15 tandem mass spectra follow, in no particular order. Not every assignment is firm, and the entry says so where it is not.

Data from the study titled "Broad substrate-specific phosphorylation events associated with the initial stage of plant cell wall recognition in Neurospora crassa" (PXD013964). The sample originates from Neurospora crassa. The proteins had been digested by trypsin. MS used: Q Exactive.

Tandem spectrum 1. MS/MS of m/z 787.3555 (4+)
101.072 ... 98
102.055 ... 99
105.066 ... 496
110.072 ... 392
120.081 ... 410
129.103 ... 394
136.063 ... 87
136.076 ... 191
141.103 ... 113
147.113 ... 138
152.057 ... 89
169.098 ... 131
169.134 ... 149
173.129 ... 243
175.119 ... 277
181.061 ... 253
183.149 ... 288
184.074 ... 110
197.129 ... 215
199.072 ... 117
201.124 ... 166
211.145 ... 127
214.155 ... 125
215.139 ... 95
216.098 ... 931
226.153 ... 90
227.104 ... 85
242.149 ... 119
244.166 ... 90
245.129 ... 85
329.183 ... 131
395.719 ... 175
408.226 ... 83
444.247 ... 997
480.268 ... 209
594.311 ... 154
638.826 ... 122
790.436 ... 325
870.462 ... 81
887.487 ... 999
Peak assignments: 175.119 is y1+ +R, 480.268 is y4+ +PHA, 594.311 is y5+ +N, 790.436 is y7+ +PV, 395.719 is y7++, 887.487 is y8+ +P, 444.247 is y8++, 216.098 is b2+ +SQ, 329.183 is b3+ +L, 870.462 is y8-NH3+, 199.072 is b2-NH3+, 169.134 is int. PV-CO, 183.149 is int. IP-CO, 197.129 is int. PV, 211.145 is int. IP, 214.155 is int. QL-CO, 215.139 is int. TI, 242.149 is int. QL, 408.226 is int. PPVN, 101.072 is Q immonium, 102.055 is E immonium, 110.072 is H immonium, 136.076 is Y immonium
Match: SQLENDQDYS[+79.9663]PHREEHTIPPVNPHAR
Confidence in the match: moderate, 75%
Could also be: SQLENDQDY[+79.9663]SPHREEHTIPPVNPHAR (very low, 10%)
The fragments leave the site open.

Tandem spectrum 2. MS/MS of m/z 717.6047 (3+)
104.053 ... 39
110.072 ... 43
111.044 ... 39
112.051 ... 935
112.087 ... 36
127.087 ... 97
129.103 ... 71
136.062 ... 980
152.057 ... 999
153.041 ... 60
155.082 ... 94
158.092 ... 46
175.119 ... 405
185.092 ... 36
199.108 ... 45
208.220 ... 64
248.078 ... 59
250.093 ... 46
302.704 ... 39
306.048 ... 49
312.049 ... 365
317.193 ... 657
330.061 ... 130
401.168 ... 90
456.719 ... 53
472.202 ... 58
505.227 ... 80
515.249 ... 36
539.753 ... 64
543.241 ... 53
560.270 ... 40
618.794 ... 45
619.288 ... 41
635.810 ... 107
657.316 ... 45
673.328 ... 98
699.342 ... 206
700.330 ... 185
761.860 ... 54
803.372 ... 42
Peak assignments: 175.119 is y1+ +R, 155.082 is b2+ +GP, 158.092 is y1-NH3+, 456.719 is y8-H3PO4++, 127.087 is a2+, 104.053 is M immonium, 112.087 is R-NH3 immonium
Match: GPM[+15.9949]MSAQSAPS[+79.9663]PNGS[+79.9663]DRER
Confidence in the match: very low, 25%
Could also be: GPM[+15.9949]MS[+79.9663]AQSAPSPNGS[+79.9663]DRER (very low, 10%); GPM[+15.9949]MS[+79.9663]AQSAPS[+79.9663]PNGSDRER (very low, 5%); GPM[+15.9949]MSAQS[+79.9663]APSPNGS[+79.9663]DRER (very low, 5%)
The fragments leave the site open.

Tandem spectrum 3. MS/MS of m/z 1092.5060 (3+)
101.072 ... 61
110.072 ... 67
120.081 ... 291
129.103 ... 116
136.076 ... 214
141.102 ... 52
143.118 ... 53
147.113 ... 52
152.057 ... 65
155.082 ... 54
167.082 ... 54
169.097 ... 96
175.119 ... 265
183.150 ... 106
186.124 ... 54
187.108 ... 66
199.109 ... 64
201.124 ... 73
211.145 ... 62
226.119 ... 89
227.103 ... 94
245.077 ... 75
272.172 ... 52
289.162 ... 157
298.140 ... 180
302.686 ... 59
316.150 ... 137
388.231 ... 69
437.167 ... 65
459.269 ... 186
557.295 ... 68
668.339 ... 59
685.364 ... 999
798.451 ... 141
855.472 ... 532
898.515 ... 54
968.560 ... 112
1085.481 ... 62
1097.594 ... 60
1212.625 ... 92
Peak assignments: 175.119 is y1+ +R, 289.162 is y2+ +N, 388.231 is y3+ +V, 459.269 is y4+ +A, 685.364 is y6+ +PE, 798.451 is y7+ +L, 855.472 is y8+ +G, 968.560 is y9+ +L, 1097.594 is y10+ +E, 1212.625 is y11+ +D, 201.124 is b2+ +LS, 316.150 is b3+ +D, 557.295 is b5+ +LQ, 668.339 is y6-NH3+, 298.140 is b3-H2O+, 1085.481 is b10-H3PO4+, 169.097 is int. SV-H2O, 183.150 is int. PL-CO, 187.108 is int. SV, 199.109 is int. PE-CO, 211.145 is int. PL, 227.103 is int. PE, 245.077 is int. DE, 437.167 is int. SSFD, 101.072 is Q immonium, 120.081 is F immonium, 136.076 is Y immonium
Match: LSDLQNDTES[+79.9663]PLYSVSSFDELGLPEAVNR
Confidence in the match: low, 45%
Could also be: LSDLQNDTESPLYSVS[+79.9663]SFDELGLPEAVNR (very low, 15%); LSDLQNDTESPLYSVSS[+79.9663]FDELGLPEAVNR (very low, 15%); LSDLQNDTESPLYS[+79.9663]VSSFDELGLPEAVNR (very low, 10%)
The fragments leave the site open.

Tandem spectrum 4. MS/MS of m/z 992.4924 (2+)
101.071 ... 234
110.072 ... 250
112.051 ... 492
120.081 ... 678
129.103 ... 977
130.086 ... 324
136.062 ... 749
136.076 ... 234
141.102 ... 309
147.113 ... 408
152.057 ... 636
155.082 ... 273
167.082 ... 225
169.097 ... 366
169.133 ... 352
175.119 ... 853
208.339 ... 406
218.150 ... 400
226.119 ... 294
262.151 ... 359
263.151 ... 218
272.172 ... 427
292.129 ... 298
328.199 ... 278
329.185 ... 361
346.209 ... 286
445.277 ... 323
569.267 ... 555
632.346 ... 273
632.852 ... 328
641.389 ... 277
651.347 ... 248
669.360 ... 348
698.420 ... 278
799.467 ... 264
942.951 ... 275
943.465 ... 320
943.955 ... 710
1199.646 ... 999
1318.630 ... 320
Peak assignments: 147.113 is y1+ +K, 218.150 is y2+ +A, 346.209 is y3+ +Q, 445.277 is y4+ +V, 698.420 is y7+ +GPV, 799.467 is y8+ +T, 1199.646 is y12+, 129.103 is y1-H2O+, 130.086 is y1-NH3+, 328.199 is y3-H2O+, 329.185 is y3-NH3+, 101.071 is Q immonium
Match: KTSTSS[+79.9663]LPATMTGPVVQAK
Confidence in the match: low, 40%
Could also be: KTSTS[+79.9663]SLPATMTGPVVQAK (very low, 15%); KTS[+79.9663]TSSLPATMTGPVVQAK (very low, 15%); KTST[+79.9663]SSLPATMTGPVVQAK (very low, 10%)
The fragments leave the site open.

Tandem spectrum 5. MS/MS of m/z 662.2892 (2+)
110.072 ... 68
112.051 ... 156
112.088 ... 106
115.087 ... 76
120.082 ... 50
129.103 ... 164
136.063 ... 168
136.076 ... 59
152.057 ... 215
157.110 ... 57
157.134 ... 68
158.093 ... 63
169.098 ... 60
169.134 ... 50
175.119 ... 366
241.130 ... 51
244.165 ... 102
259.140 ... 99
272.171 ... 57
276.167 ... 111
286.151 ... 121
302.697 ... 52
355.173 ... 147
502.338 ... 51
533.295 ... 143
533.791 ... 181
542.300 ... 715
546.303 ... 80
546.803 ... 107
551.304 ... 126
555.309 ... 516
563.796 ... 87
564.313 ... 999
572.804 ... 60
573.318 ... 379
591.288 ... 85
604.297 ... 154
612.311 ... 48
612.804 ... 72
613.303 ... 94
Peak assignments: 175.119 is y1+ +R, 276.167 is y2+ +T, 502.338 is y4+ +LI, 286.151 is b2+ +RE, 157.110 is y1-H2O+, 158.093 is y1-NH3+, 259.140 is y2-NH3+, 355.173 is b3-H3PO4+, 613.303 is precursor-H3PO4++, 112.088 is R-NH3 immonium
Match: RES[+79.9663]TTS[+79.9663]LITR
Confidence in the match: low, 50%
Could also be: RES[+79.9663]TT[+79.9663]SLITR (very low, 20%); RES[+79.9663]T[+79.9663]TSLITR (very low, 20%)
The fragments leave the site open.

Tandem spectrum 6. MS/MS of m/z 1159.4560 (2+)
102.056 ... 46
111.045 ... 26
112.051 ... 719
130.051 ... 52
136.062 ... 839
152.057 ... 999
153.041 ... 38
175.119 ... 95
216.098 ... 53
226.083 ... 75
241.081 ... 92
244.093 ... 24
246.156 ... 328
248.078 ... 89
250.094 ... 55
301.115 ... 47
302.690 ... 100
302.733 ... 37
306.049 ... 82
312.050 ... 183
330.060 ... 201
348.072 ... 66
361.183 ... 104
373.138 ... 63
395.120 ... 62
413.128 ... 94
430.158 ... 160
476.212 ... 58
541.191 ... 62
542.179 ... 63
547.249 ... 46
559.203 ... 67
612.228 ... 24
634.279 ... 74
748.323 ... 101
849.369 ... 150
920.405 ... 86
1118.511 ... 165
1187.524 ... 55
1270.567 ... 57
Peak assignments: 175.119 is y1+ +R, 246.156 is y2+ +A, 361.183 is y3+ +D, 476.212 is y4+ +D, 547.249 is y5+ +A, 634.279 is y6+ +S, 748.323 is y7+ +N, 849.369 is y8+ +T, 920.405 is y9+ +A, 1118.511 is y11+ +PT, 130.051 is b1+ +[+42.0106]-S, 373.138 is b3+ +EN, 430.158 is b4+ +G, 559.203 is b5+ +E, 1187.524 is y12-H3PO4+, 241.081 is b2-H2O+, 413.128 is b4-NH3+, 541.191 is b5-H2O+, 542.179 is b5-NH3+, 612.228 is b6-H2O+, 102.056 is a1+, 301.115 is int. ENG
Match: [+42.0106]-SENGEANTSTS[+79.9663]PTATNSADDAR
Confidence in the match: high, 90%
PTMs: acetylation on the N-terminus and phosphorylation on S11
Molecular formula: C85H137N28O46P
Order not fixed by the main ion series: E2-N3, A6-S11, P12-T13

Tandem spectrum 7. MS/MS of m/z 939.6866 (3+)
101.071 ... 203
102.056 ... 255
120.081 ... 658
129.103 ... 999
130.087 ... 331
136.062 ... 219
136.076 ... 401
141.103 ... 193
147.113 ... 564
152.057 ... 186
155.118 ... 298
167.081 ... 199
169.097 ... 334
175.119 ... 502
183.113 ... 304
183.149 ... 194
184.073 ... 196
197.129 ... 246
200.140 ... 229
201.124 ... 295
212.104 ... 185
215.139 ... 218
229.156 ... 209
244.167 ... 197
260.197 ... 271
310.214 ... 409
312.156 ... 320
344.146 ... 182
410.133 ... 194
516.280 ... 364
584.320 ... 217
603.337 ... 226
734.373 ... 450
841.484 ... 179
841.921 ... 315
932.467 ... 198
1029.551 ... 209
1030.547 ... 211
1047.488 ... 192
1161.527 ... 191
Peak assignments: 147.113 is y1+ +K, 260.197 is y2+ +I, 603.337 is y5+ +DEV, 932.467 is y8+ +DDV, 1047.488 is y9+ +D, 1161.527 is y10+ +N, 410.133 is b3+ +S[+79.9663]LE, 129.103 is y1-H2O+, 130.087 is y1-NH3+, 183.113 is b2-H3PO4+, 312.156 is b3-H3PO4+, 344.146 is int. DDL, 101.071 is Q immonium, 102.056 is E immonium, 120.081 is F immonium
Match: S[+79.9663]LESSFQS[+79.9663]DGDDDLNDDDVDEVIK
Confidence in the match: very low, 30%
Could also be: S[+79.9663]LESS[+79.9663]FQSDGDDDLNDDDVDEVIK (very low, 30%); S[+79.9663]LES[+79.9663]SFQSDGDDDLNDDDVDEVIK (very low, 20%)
The fragments leave the site open.

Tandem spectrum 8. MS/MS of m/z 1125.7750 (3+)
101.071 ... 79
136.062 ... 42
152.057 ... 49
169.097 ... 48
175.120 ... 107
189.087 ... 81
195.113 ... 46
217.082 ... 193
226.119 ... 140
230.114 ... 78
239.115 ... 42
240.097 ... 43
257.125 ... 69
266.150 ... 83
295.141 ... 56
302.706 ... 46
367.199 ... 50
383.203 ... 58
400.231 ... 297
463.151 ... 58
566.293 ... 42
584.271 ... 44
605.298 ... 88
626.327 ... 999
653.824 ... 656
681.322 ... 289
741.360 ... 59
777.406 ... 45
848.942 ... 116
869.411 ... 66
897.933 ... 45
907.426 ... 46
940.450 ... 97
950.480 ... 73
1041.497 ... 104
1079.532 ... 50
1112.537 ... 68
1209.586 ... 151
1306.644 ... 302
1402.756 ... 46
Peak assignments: 175.120 is y1+ +R, 400.231 is y3+ +PQ, 626.327 is y5+ +PE, 741.360 is y6+ +D, 869.411 is y7+ +Q, 940.450 is y8+ +A, 1041.497 is y9+ +T, 1112.537 is y10+ +A, 1209.586 is y11+ +P, 605.298 is y11++, 1306.644 is y12+ +P, 653.824 is y12++, 217.082 is b2+ +SE, 463.151 is b4+ +MD, 383.203 is y3-NH3+, 189.087 is a2+, 169.097 is int. PA, 195.113 is int. PP, 226.119 is int. QP, 230.114 is int. TQ, 257.125 is int. QQ, 266.150 is int. PPA, 367.199 is int. PPAT, 566.293 is int. PPATAQ, 584.271 is int. PATAQD, 101.071 is Q immonium
Match: SEMDFDS[+79.9663]DEDDTTGSTQQPPATAQDPEPQR
Confidence in the match: very low, 30%
Could also be: SEMDFDSDEDDTTGS[+79.9663]TQQPPATAQDPEPQR (very low, 20%); SEMDFDSDEDDTTGST[+79.9663]QQPPATAQDPEPQR (very low, 15%); SEMDFDSDEDDT[+79.9663]TGSTQQPPATAQDPEPQR (very low, 15%)
The fragments leave the site open.

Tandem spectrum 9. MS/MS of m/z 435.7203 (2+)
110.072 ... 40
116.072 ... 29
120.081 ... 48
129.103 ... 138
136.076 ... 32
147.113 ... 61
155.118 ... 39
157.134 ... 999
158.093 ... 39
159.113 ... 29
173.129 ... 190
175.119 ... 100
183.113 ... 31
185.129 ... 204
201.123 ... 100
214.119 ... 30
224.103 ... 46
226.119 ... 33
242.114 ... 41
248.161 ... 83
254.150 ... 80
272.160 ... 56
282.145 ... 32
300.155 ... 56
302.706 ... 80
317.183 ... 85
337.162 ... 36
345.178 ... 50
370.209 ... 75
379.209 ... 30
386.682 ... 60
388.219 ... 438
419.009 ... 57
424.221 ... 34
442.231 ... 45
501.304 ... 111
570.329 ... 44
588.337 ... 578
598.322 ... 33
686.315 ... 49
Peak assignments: 147.113 is y1+ +K, 248.161 is y2+ +T, 686.315 is y6+, 185.129 is b2+ +AL, 272.160 is b3+ +S, 129.103 is y1-H2O+, 317.183 is y3-H3PO4+, 388.219 is y4-H3PO4+, 501.304 is y5-H3PO4+, 588.337 is y6-H3PO4+, 254.150 is b3-H2O+, 157.134 is a2+, 173.129 is int. LS-CO, 183.113 is int. LS-H2O, 201.123 is int. LS
Match: ALSLAS[+79.9663]TK
Confidence in the match: high, 95%
PTMs: phosphorylation on S6
Molecular formula: C34H64N9O15P
Order not fixed by the main ion series: A1-L2, L4-S6

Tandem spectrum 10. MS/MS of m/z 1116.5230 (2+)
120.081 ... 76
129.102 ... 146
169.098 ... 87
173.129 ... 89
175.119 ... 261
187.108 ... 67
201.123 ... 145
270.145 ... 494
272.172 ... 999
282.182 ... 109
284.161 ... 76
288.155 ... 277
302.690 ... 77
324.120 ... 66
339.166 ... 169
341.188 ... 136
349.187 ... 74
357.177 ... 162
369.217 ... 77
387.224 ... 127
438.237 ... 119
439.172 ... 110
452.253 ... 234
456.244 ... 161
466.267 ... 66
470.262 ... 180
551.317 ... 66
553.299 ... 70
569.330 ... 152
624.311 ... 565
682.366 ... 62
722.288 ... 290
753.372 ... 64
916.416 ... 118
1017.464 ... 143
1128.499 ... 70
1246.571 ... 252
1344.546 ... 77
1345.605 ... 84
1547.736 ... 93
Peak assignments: 175.119 is y1+ +R, 272.172 is y2+ +P, 439.172 is y3+ +S[+79.9663], 722.288 is y6+ +PAD, 1344.546 is y11+, 288.155 is b3+ +SSI, 387.224 is b4+ +V, 624.311 is y6-H3PO4+, 916.416 is y8-H3PO4+, 1017.464 is y9-H3PO4+, 1246.571 is y11-H3PO4+, 1547.736 is y14-H3PO4+, 270.145 is b3-H2O+, 369.217 is b4-H2O+, 456.244 is b5-H2O+, 569.330 is b6-H2O+, 169.098 is int. PA, 173.129 is int. SI-CO, 187.108 is int. VS, 201.123 is int. SI
Match: SSIVSITTVTQTYEPADS[+79.9663]PR
Confidence in the match: very high, 99%
PTMs: phosphorylation on S18
Molecular formula: C92H151N24O38P
Order not fixed by the main ion series: S1-I3, S5-V9, T10-E14, P15-D17

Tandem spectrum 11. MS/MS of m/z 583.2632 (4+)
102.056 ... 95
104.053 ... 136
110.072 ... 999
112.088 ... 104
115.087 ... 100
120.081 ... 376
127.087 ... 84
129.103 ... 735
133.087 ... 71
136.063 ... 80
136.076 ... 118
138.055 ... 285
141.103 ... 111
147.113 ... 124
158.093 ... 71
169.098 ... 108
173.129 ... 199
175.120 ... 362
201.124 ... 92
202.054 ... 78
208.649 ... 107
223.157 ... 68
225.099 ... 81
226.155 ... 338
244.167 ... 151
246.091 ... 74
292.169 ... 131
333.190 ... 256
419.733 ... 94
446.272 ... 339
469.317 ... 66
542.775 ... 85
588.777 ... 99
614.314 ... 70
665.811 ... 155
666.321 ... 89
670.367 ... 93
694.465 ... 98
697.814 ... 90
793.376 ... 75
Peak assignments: 175.120 is y1+ +R, 333.190 is y3+ +AS, 446.272 is y4+ +L, 292.169 is y5++ +H, 670.367 is y6+ +S, 419.733 is y8++ +PA, 158.093 is y1-NH3+, 697.814 is b13-H3PO4++, 102.056 is E immonium, 104.053 is M immonium, 110.072 is H immonium, 112.088 is R-NH3 immonium
Match: AM[+15.9949]PEDDRRPPGSS[+79.9663]PASHLASR
Confidence in the match: moderate, 65%
Could also be: AM[+15.9949]PEDDRRPPGS[+79.9663]SPASHLASR (very low, 20%)
The fragments leave the site open.

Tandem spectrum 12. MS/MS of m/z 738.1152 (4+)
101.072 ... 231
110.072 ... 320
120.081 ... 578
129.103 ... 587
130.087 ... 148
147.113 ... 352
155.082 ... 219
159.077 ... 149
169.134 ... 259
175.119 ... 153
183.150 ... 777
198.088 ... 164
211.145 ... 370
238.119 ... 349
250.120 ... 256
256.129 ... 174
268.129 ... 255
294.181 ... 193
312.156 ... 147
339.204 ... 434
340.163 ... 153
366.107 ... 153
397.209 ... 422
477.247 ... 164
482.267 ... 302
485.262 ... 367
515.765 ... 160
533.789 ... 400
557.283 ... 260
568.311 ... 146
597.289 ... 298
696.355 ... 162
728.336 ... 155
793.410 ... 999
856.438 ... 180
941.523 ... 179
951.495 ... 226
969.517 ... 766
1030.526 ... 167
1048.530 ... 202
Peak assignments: 147.113 is y1+ +K, 294.181 is y2+ +F, 482.267 is y4+ +ST, 597.289 is y5+ +D, 696.355 is y6+ +V, 793.410 is y7+ +P, 397.209 is y7++, 1048.530 is y10+ +PGT, 856.438 is b8+, 969.517 is b9+ +L, 485.262 is b9++, 533.789 is b10++ +P, 129.103 is y1-H2O+, 130.087 is y1-NH3+, 1030.526 is y10-H2O+, 515.765 is y10-H2O++, 941.523 is a9+, 155.082 is int. PG, 159.077 is int. SA, 183.150 is int. LP-CO, 211.145 is int. LP, 238.119 is int. TPG-H2O, 256.129 is int. TPG, 312.156 is int. PVD, 339.204 is int. PIQ, 366.107 is int. PS[+79.9663]T, 568.311 is int. PIQSAA, 101.072 is Q immonium, 110.072 is H immonium, 120.081 is F immonium
Match: KLGHSEFGLPIQSAAPS[+79.9663]TPGTPVDSTFK
Confidence in the match: very low, 30%
Could also be: KLGHSEFGLPIQSAAPST[+79.9663]PGTPVDSTFK (very low, 30%); KLGHSEFGLPIQS[+79.9663]AAPSTPGTPVDSTFK (very low, 20%); KLGHSEFGLPIQSAAPSTPGT[+79.9663]PVDSTFK (very low, 5%)
The fragments leave the site open.

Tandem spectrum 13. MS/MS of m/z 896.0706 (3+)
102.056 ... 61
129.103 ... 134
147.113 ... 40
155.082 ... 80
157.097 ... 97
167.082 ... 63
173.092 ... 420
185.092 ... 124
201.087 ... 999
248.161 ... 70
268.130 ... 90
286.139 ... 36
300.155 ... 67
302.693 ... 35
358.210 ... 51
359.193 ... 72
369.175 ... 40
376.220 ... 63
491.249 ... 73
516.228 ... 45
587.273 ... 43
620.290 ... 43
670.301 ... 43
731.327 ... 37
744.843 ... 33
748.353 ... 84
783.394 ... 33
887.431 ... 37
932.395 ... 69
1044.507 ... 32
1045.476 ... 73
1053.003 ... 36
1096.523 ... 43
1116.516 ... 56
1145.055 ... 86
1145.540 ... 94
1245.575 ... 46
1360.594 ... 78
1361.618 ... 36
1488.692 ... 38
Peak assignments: 147.113 is y1+ +K, 248.161 is y2+ +T, 376.220 is y3+ +Q, 491.249 is y4+ +D, 620.290 is y5+ +E, 748.353 is y6+ +Q, 201.087 is b2+ +AE, 300.155 is b3+ +V, 129.103 is y1-H2O+, 358.210 is y3-H2O+, 359.193 is y3-NH3+, 731.327 is y6-NH3+, 932.395 is y8-H3PO4+, 1045.476 is y9-H3PO4+, 1116.516 is y10-H3PO4+, 1360.594 is y12-H3PO4+, 1488.692 is y13-H3PO4+, 744.843 is y13-H3PO4++, 887.431 is y16-H3PO4++, 1053.003 is y19-H3PO4++, 1096.523 is y20-H3PO4++, 173.092 is a2+, 157.097 is int. PS-CO, 167.082 is int. PS-H2O, 185.092 is int. PS, 268.130 is int. PST-H2O, 286.139 is int. PST, 516.228 is int. PSTTE, 102.056 is E immonium
Match: AEVPSTTEATLKDEALS[+79.9663]DQEDQTK
Confidence in the match: very high, 99%
PTMs: phosphorylation on S17
Molecular formula: C107H177N28O50P
Order not fixed by the main ion series: A1-E2, P4-D18

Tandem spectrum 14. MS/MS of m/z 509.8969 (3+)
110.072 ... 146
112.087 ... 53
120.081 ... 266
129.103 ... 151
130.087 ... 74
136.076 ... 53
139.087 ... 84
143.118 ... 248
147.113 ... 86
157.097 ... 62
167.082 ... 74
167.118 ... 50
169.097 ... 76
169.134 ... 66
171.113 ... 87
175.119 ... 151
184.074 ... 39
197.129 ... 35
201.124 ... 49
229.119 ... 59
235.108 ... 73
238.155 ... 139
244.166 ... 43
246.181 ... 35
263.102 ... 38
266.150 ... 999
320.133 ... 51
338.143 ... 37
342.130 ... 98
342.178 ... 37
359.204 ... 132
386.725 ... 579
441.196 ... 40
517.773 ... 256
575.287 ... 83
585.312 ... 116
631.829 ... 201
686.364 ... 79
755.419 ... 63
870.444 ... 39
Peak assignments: 147.113 is y1+ +K, 246.181 is y2+ +V, 338.143 is y5++ +T[+79.9663]M[+15.9949]T, 129.103 is y1-H2O+, 130.087 is y1-NH3+, 517.773 is y9-H3PO4++, 755.419 is b7-H3PO4+
Match: T[+79.9663]TIEVTKT[+79.9663]M[+15.9949]TVK
Confidence in the match: very low, 25%
Could also be: TT[+79.9663]IEVTKT[+79.9663]M[+15.9949]TVK (very low, 15%); T[+79.9663]TIEVTKTM[+15.9949]T[+79.9663]VK (very low, 15%); TT[+79.9663]IEVTKTM[+15.9949]T[+79.9663]VK (very low, 10%)
The fragments leave the site open.

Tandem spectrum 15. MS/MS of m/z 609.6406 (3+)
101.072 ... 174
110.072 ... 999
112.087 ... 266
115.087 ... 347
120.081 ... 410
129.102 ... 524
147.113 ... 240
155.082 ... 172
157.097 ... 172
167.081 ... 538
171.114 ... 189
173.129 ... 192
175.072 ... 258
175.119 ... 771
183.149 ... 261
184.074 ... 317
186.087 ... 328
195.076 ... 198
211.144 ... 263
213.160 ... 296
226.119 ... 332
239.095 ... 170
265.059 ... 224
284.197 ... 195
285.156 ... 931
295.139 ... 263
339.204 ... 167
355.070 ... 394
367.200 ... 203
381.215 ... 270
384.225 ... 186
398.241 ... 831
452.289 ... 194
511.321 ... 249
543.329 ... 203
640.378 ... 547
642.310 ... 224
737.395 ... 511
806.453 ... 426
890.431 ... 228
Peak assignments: 175.119 is y1+ +R, 543.329 is y5+, 640.378 is y6+ +P, 806.453 is y8-H3PO4+, 101.072 is Q immonium, 112.087 is R-NH3 immonium
Match: EGPQSPLLTPS[+79.9663]PGPLTR
Confidence in the match: moderate, 75%
Could also be: EGPQSPLLT[+79.9663]PSPGPLTR (very low, 10%)
The fragments leave the site open.